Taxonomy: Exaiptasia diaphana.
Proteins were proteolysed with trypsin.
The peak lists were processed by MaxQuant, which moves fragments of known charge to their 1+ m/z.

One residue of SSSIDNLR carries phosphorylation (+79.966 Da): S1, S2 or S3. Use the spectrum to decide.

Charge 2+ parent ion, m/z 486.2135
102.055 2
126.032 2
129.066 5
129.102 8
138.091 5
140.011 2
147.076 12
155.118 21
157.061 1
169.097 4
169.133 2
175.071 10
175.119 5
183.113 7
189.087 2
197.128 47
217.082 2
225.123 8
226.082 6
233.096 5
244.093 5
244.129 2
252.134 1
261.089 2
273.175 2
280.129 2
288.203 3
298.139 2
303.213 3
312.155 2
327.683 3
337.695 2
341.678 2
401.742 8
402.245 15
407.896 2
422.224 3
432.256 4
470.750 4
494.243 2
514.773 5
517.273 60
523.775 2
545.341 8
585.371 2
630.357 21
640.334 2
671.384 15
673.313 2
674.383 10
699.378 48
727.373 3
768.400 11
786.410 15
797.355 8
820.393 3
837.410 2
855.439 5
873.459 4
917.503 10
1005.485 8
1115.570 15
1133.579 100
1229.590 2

Putting the modification on S3 matches b_2 at 175.071 and y_6 at 797.355; putting it on S2 does not. Looking at b_2 at 175.071 and y_6 at 797.355, the match is with S3, not with S1. Site: S3. Peptide: SSS[+79.9663]IDNLR.

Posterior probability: 0.99
Fragment annotation: 517.273: y_4, 699.378: y_6-H3PO4, 630.357: y_5, 402.245: y_3, 786.410: y_7-H3PO4, 147.076: a_2, 175.071: b_2, 797.355: y_6, 175.119: y_1, 244.093: b_3-H3PO4, 288.203: y_2, 157.061: b_2-H2O